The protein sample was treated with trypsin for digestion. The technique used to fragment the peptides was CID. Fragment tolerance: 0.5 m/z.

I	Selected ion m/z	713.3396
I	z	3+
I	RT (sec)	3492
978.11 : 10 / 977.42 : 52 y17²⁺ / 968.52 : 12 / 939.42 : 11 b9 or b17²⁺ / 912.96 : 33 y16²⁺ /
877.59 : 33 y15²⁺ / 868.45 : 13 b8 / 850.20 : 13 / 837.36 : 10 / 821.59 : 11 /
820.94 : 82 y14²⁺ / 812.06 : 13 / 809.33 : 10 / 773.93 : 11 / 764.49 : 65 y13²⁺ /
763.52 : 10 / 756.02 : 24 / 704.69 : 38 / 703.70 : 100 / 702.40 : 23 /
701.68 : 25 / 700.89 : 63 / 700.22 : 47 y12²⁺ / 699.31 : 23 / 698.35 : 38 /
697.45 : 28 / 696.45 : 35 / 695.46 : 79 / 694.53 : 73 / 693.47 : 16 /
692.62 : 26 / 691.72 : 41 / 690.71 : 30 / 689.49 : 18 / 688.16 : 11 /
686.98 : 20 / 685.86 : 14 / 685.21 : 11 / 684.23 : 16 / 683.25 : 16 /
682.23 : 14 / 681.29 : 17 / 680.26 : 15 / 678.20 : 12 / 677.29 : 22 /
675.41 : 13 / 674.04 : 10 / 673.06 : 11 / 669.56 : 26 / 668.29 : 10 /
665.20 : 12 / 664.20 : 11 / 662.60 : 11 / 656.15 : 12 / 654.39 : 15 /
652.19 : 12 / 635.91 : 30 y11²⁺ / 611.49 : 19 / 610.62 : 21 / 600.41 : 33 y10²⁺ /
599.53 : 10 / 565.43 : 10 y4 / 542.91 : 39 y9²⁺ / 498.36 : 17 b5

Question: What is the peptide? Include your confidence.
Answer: {"ALEALIQEADPGSDYRM[+15.9949]DK": 0.98}

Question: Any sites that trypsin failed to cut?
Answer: Missed after R16; count 1.